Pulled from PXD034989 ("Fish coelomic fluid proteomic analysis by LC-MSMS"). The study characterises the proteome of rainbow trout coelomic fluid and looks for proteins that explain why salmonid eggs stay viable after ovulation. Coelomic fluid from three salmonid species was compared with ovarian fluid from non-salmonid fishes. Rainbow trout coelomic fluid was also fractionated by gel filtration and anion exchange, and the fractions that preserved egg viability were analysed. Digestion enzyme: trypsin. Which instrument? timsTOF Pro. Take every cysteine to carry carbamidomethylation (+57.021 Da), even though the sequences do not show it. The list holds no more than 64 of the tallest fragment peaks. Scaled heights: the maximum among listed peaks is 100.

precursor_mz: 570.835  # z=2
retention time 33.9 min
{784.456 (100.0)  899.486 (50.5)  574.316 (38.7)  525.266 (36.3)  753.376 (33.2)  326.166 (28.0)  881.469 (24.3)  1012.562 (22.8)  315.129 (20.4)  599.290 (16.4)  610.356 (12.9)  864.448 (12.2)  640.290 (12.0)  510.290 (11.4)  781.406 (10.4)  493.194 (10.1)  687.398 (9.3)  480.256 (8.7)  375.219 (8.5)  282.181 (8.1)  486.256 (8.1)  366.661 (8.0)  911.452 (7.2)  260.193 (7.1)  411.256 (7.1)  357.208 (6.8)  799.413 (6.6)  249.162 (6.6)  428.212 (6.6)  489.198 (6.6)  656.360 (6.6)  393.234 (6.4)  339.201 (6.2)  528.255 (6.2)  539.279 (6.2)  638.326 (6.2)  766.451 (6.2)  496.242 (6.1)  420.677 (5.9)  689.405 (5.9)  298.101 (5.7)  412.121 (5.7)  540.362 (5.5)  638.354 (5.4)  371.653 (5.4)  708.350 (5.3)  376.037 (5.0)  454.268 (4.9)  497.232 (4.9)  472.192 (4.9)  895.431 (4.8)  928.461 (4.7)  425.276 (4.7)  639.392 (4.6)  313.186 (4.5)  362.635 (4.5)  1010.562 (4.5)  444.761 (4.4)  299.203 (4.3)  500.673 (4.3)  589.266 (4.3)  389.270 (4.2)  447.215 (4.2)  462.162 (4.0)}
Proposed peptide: KLDPLAQDLK - firm
Calculated monoisotopic mass: 1139.6550 Da; Matched intensity: 53%; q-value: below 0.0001; Neutral mass: 1139.655 Da; Order not fixed by the main ion series: A6-Q7, L9-K10
Peak identities:
{784.456 (100.0)(y7)  899.486 (50.5)(y8)  574.316 (38.7)(y5)  525.266 (36.3)(internal-PLAQD)  753.376 (33.2)(?)  326.166 (28.0)(?)  881.469 (24.3)(b8)  1012.562 (22.8)(y9)  315.129 (20.4)(internal-AQD)  599.290 (16.4)(?)  610.356 (12.9)(?)  864.448 (12.2)(b8-NH3)  640.290 (12.0)(?)  510.290 (11.4)(?)  781.406 (10.4)(?)  493.194 (10.1)(?)  687.398 (9.3)(y6)  480.256 (8.7)(?)  375.219 (8.5)(y3)  282.181 (8.1)(internal-PLA)  486.256 (8.1)(y4-NH3)  366.661 (8.0)(?)  911.452 (7.2)(?)  260.193 (7.1)(y2)  411.256 (7.1)(?)  357.208 (6.8)(b3)  799.413 (6.6)(?)  249.162 (6.6)(?)  428.212 (6.6)(internal-LAQD)  489.198 (6.6)(?)  656.360 (6.6)(?)  393.234 (6.4)(?)  339.201 (6.2)(b3-H2O)  528.255 (6.2)(?)  539.279 (6.2)(?)  638.326 (6.2)(?)  766.451 (6.2)(b7)  496.242 (6.1)(?)  420.677 (5.9)(?)  689.405 (5.9)(?)  298.101 (5.7)(?)  412.121 (5.7)(?)  540.362 (5.5)(?)  638.354 (5.4)(?)  371.653 (5.4)(?)  708.350 (5.3)(?)  376.037 (5.0)(?)  454.268 (4.9)(b4)  497.232 (4.9)(?)  472.192 (4.9)(?)  895.431 (4.8)(?)  928.461 (4.7)(?)  425.276 (4.7)(?)  639.392 (4.6)(?)  313.186 (4.5)(internal-LAQ)  362.635 (4.5)(?)  1010.562 (4.5)(?)  444.761 (4.4)(?)  299.203 (4.3)(?)  500.673 (4.3)(?)  589.266 (4.3)(?)  389.270 (4.2)(?)  447.215 (4.2)(?)  462.162 (4.0)(?)}